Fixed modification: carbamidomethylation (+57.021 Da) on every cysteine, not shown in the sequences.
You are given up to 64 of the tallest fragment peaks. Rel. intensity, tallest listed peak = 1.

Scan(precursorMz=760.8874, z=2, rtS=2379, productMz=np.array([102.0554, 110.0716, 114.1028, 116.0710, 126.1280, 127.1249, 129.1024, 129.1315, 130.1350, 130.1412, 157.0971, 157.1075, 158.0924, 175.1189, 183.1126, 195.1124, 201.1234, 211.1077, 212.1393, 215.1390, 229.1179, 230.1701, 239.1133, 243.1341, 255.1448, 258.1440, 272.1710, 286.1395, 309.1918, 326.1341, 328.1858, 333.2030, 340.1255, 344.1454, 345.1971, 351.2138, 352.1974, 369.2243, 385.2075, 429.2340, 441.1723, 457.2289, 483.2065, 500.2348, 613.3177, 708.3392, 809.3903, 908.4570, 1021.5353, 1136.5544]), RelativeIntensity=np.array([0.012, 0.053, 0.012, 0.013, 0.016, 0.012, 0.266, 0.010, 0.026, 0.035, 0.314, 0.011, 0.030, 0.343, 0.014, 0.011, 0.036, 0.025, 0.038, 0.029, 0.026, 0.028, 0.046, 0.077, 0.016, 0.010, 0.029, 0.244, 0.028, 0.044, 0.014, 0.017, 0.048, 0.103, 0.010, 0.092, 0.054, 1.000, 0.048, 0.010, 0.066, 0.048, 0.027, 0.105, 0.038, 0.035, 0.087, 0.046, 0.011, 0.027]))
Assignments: {"175.1189": "y1", "272.1710": "y2", "369.2243": "y3", "708.3392": "y6", "809.3903": "y7", "908.4570": "y8", "1021.5353": "y9", "157.0971": "b1", "286.1395": "b2", "385.2075": "b3", "500.2348": "b4", "613.3177": "b5", "157.1075": "y1-H2O", "158.0924": "y1-NH3", "255.1448": "y2-NH3", "351.2138": "y3-H2O", "352.1974": "y3-NH3", "129.1024": "a1", "258.1440": "a2", "183.1126": "int(VT-H2O)", "195.1124": "int(PP)", "201.1234": "int(VT)", "211.1077": "int(EV-H2O)", "229.1179": "int(EV)", "239.1133": "int(TH)", "326.1341": "int(EVD-H2O)", "328.1858": "int(VDL)", "340.1255": "int(HSD)", "344.1454": "int(EVD)", "429.2340": "int(DLVT)", "441.1723": "int(THSD)", "457.2289": "int(EVDL)", "102.0554": "immonium E", "110.0716": "immonium H"}
Peptide: [Carbamyl]-IEVDLVTHSDPPR
How sure: 99%
PTMs: carbamylation on the N-terminus
Theoretical neutral mass: 1519.7631 Da
Precursor mass error: -1.9 ppm
Intensity explained: 89%
Protein match: Nuclear factor NF-kappa-B p100 subunit (NFKB2, Q00653)
Position in protein: 91-103
Organism: Homo sapiens
Observed mass: 1519.760 Da
Residues the ladder does not order: H8-D10

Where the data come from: Sample origin: Homo sapiens. Proteolytic enzyme: trypsin. Fragmentation was done with HCD.